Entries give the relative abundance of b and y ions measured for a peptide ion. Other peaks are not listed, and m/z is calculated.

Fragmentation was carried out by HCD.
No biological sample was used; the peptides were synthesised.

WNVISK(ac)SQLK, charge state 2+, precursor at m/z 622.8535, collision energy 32
147.113	12	y1+
260.197	6	y2+
301.130	87	b2+
388.255	6	y3+
400.198	33	b3+
475.287	26	y4+
645.393	18	y5+
732.425	100	y6+
845.509	98	y7+
944.578	65	y8+
1058.620	31	y9+

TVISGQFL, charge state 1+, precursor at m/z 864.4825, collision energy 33
132.102	17	y1+
201.123	100	b2+
279.170	41	y2+
314.207	33	b3+
401.239	13	b4+
458.261	8	b5+
551.282	8	y5+
586.320	18	b6+
733.388	11	b7+

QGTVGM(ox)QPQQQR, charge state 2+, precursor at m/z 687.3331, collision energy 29
175.119	12	y1+
186.087	7	b2+
287.135	13	b3+
303.178	11	y2+
386.203	3	b4+
431.236	12	y3+
466.224	3	y7++
494.735	7	y8++
544.269	6	y9++
559.295	6	y4+
590.260	7	b6+
594.793	3	y10++
623.304	2	y11++
656.347	100	y5+
718.319	5	b7+
784.406	28	y6+
931.441	13	y7+
988.463	52	y8+
1087.531	14	y9+
1188.579	3	y10+
1245.600	2	y11+

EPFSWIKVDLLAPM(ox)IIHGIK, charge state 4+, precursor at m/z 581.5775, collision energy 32
147.113	7	y1+
308.849	3	y8+++
317.218	7	y3+
414.244	3	y7++
454.277	12	y4+
462.770	100	y8++
498.289	24	y9++
521.981	5	y14+++
554.831	5	y10++
559.676	2	y15+++
567.361	8	y5+
608.324	2	b10++
611.373	2	y11++
621.702	3	y16+++
650.713	3	y17+++
668.886	2	y12++
680.445	11	y6+
699.736	1	y18+++
718.421	3	y13++
782.468	3	y14++
827.481	6	y7+
924.534	33	y8+
995.571	7	y9+
1108.655	1	y10+

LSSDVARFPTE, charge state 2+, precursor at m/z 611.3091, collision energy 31
148.060	50	y1+
201.123	48	b2+
249.108	7	y2+
346.161	35	y3+
403.182	17	b4+
410.222	4	y7++
487.259	7	b9++
493.229	20	y4+
502.251	14	b5+
649.330	20	y5+
720.367	100	y6+
729.389	23	b7+
819.436	43	y7+
876.457	27	b8+
934.463	36	y8+
1021.495	99	y9+
1074.558	7	b10+
1108.527	55	y10+